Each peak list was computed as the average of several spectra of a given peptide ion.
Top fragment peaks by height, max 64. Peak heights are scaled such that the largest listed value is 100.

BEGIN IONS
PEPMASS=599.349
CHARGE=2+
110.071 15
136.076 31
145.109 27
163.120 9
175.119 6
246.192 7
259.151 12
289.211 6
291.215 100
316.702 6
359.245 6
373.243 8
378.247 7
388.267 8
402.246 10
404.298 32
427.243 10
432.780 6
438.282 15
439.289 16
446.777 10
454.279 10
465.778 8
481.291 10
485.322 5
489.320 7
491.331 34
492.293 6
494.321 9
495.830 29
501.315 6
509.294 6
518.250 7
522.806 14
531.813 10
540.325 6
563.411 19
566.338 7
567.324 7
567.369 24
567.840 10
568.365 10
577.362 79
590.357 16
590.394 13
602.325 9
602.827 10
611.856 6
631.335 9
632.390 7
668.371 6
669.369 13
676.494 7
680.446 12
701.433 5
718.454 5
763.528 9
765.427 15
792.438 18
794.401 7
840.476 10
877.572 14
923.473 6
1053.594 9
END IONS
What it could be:
* [iTRAQ4plex]-NVC[Carbamidomethyl]IYIK[iTRAQ4plex] (almost certain, 99%)
Backbone bonds with an ion: 6 of 6
Matched peaks: 136.076 is imm(Y) | 145.109 is cleaved tag | 259.151 is b1 | 291.215 is y1 | 404.298 is y2 | 518.250 is b3 | 631.335 is b4 | 680.446 is y4 | 794.401 is b5 | 840.476 is y5

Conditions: Biological source: Plasmodium falciparum. How were the ions fragmented? By HCD.